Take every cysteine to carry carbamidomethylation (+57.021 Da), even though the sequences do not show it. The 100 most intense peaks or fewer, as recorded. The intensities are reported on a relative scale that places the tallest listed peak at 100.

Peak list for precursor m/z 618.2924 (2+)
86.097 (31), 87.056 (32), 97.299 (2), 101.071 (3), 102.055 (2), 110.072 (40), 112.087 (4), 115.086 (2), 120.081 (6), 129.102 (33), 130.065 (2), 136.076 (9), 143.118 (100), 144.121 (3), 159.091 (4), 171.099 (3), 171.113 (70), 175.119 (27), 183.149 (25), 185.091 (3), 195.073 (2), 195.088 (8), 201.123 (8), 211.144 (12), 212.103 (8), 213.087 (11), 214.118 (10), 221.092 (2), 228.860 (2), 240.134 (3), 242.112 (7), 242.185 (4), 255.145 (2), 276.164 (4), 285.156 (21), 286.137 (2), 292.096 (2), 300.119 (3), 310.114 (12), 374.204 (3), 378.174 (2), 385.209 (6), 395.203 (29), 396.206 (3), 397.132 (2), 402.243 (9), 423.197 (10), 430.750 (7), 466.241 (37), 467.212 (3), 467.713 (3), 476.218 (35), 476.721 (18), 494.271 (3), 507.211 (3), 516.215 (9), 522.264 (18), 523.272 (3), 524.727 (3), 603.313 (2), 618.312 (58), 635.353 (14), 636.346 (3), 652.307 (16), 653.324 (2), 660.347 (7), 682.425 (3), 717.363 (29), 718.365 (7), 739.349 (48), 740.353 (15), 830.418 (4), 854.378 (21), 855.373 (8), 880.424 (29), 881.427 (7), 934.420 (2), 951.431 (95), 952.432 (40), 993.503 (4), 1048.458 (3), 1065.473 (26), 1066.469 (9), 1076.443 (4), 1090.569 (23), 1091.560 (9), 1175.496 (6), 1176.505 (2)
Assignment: AVNPDSWAGYR, 0.99
Formula: C55H78N16O17
Precursor mass error: -2.3 ppm
Matched intensity: 56%
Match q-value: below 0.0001
From protein: Alkaline phosphatase (CCNA_01636, A0A0H3C7W8)
Position in protein: 387-397
Species: Caulobacter vibrioides
Residues whose order the peaks leave open: A1-V2, S6-W7, G9-Y10
Marked peaks: {"175.119": "y1+", "395.203": "y3+", "466.241": "y4+", "739.349": "y6+", "854.378": "y7+", "951.431": "y8+", "476.218": "y8++", "1065.473": "y9+", "171.113": "b2+", "285.156": "b3+", "378.174": "y3-NH3+", "467.212": "y8-H2O++", "524.727": "y9-NH3++", "143.118": "a2+", "185.091": "int PD-CO", "212.103": "int NP", "213.087": "int PD", "214.118": "int VN", "221.092": "int GY", "300.119": "int PDS", "87.056": "imm N", "112.087": "imm R-NH3", "136.076": "imm Y", "159.091": "imm W", "144.121": "a2+ isotope", "396.206": "y3+ isotope", "467.713": "y8-H2O++ isotope", "476.721": "y8++ isotope", "740.353": "y6+ isotope", "952.432": "y8+ isotope", "1066.469": "y9+ isotope"}

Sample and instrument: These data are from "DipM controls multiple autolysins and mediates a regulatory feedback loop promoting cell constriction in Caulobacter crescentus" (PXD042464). Source organism: Caulobacter vibrioides. Sample details: strain: NA1000 derivative; material: cells; extract: anti-FLAG co-immunoprecipitation after formaldehyde crosslinking. Proteins were proteolysed with trypsin. Acquisition: HCD on Q Exactive Plus.